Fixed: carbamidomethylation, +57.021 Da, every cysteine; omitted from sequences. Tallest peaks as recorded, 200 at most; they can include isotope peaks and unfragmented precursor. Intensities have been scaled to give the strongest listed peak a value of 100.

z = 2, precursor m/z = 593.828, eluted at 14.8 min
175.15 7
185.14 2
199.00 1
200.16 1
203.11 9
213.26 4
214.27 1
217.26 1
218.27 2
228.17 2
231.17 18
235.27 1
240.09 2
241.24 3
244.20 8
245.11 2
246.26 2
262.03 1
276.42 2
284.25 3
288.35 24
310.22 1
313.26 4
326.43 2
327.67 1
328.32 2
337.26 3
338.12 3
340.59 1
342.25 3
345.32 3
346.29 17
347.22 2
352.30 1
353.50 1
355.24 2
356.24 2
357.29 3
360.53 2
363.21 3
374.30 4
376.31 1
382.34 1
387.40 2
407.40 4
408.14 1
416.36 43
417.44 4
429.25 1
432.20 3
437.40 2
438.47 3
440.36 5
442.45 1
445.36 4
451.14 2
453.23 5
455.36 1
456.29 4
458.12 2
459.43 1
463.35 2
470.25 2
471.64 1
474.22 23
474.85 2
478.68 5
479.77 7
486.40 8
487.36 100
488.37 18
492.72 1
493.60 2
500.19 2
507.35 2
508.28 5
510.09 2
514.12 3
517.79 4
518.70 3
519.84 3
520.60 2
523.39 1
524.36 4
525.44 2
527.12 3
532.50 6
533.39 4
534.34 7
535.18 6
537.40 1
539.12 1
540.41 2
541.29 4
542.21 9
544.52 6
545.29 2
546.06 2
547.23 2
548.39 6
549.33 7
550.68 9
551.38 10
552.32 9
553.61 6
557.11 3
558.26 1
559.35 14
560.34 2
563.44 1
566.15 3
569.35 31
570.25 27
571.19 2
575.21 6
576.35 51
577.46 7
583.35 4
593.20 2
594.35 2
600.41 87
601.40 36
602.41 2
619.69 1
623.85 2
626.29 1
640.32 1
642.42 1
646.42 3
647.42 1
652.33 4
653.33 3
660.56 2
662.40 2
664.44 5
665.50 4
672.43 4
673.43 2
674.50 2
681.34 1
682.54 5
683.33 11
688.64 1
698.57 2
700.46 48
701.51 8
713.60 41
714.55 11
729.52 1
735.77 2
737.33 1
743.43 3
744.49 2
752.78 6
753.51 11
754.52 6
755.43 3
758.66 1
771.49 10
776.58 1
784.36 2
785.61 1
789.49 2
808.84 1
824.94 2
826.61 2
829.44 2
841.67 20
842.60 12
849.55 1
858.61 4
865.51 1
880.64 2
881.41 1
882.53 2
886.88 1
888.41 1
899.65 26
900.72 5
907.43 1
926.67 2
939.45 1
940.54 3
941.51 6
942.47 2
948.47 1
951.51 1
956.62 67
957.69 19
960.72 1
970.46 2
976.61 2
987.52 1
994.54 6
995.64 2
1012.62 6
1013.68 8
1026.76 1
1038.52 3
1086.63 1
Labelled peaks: 175.15 = y1 +R; 288.35 = y2 +L; 416.36 = y3 +Q; 487.36 = y4 +A; 600.41 = y5 +L; 713.60 = y6 +I; 841.67 = y7 +Q; 956.62 = y8 +D; 231.17 = b2 +TE; 346.29 = b3 +D; 474.22 = b4 +Q; 700.46 = b6 +IL; 771.49 = b7 +A; 899.65 = b8 +Q; 1012.62 = b9 +L; 213.26 = b2-H2O; 456.29 = b4-H2O; 569.35 = b5-H2O; 683.33 = b6-NH3; 753.51 = b7-H2O; 882.53 = b8-NH3; 203.11 = a2; 559.35 = a5; 417.44 = y3 isotope; 488.37 = y4 isotope; 601.40 = y5 isotope; 701.51 = b6 isotope; 714.55 = y6 isotope; 842.60 = y7 isotope; 900.72 = b8 isotope; 957.69 = y8 isotope
Candidate: TEDQILAQLR
Match probability: 0.99
Formula: C50H87N15O18
Monoisotopic mass: 1185.6354 Da
Matched intensity: 58%
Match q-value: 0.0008
Observed mass: 1185.641 Da
Residues whose order the peaks leave open: T1-E2

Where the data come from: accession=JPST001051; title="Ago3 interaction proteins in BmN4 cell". Taxonomy: Bombyx mori. Experimental condition: strain: BmN4; material: cell lysate; extract: anti-Ago3 immunoprecipitate. Proteolysis: trypsin. Tandem mass spectra were obtained on LTQ Orbitrap Velos by means of CID fragmentation. MS2 resolution: low (0.5 m/z tolerance).